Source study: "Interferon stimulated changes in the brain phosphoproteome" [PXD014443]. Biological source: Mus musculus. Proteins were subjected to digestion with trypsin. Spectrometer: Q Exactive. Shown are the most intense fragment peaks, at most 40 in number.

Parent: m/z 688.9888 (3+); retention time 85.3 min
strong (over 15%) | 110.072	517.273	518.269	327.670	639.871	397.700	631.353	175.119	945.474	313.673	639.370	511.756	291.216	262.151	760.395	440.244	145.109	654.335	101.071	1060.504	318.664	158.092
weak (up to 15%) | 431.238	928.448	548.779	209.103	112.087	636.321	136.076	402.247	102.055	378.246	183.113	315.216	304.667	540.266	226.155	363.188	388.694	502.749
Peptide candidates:
1. [iTRAQ4plex]-GLSDHAS[Phospho]LDGQELGAQSR - very strong
Modified residues: an iTRAQ 4-plex tag on the N-terminus and phosphorylation on S7 | Calculated monoisotopic mass: 2063.9395 Da | Share of listed intensity explained: 73% | Stretches of unproven order: G1-L2, S7-L8, G10-Q11, G14-Q16
Peak annotations: 175.12 (y_1 +R); 262.15 (y_2 +S); 518.27 (y_5 +GAQ); 631.35 (y_6 +L); 760.40 (y_7 +E); 945.47 (y_9 +GQ); 1060.50 (y_10 +D); 315.22 (b_2 +[iTRAQ4plex]-GL); 402.25 (b_3 +S); 517.27 (b_4 +D); 654.34 (b_5 +H); 327.67 (b_5^2); 363.19 (b_6^2 +A); 158.09 (y_1-NH3); 928.45 (y_9-NH3); 636.32 (b_5-H2O); 318.66 (b_5-H2O^2); 397.70 (b_7-H3PO4^2); 511.76 (b_9-H3PO4^2); 540.27 (b_10-H3PO4^2); 209.10 (int(HA)); 101.07 (Q immonium); 102.06 (E immonium); 110.07 (H immonium); 112.09 (R-NH3 immonium); 145.11 (tag ion)